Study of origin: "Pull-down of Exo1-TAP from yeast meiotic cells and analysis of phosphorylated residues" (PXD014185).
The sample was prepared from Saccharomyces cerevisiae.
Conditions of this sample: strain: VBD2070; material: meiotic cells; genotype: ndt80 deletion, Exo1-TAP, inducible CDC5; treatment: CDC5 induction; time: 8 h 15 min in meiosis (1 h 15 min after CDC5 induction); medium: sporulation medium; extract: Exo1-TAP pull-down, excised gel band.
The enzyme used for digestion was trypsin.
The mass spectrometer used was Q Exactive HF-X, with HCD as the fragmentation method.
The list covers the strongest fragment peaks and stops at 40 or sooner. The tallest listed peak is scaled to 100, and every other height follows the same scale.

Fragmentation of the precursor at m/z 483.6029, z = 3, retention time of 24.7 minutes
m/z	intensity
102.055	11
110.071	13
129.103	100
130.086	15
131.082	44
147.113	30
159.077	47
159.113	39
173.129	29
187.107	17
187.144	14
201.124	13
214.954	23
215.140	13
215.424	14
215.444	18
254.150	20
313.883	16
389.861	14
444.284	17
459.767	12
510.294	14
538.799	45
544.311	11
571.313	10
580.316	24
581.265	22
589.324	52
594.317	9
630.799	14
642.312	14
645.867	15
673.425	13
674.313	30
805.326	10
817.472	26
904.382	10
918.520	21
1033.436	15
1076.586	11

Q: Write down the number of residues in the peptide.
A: Residues: 15.

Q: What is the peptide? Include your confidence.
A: ASLTGTTGSTKPTVK, 0.99

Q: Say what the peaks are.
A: 147.113 is y1 +K, 444.284 is y4 +PTV, 673.425 is y6 +TK, 817.472 is y8 +GS, 918.520 is y9 +T, 459.767 is y9²⁺, 510.294 is y10²⁺ +T, 1076.586 is y11 +G, 538.799 is y11²⁺, 589.324 is y12²⁺ +T, 645.867 is y13²⁺ +L, 159.077 is b2 +AS, 129.103 is y1-H2O, 130.086 is y1-NH3, 580.316 is y12-H2O²⁺, 254.150 is b3-H2O, 131.082 is a2, 173.129 is internal SL-CO, 187.144 is internal LT-CO, 201.124 is internal SL, 215.140 is internal LT

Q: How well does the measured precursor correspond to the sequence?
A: Theory gives m/z 483.6034; the error is then -0.9 ppm.

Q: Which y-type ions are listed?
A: y1, y4, y6, y8, y9, y10, y11, y12 and y13.

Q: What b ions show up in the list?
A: b2.

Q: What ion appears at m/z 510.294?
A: m/z 510.294 corresponds to y10²⁺, i.e. the last 10 residues (TTGSTKPTVK), charge 2+.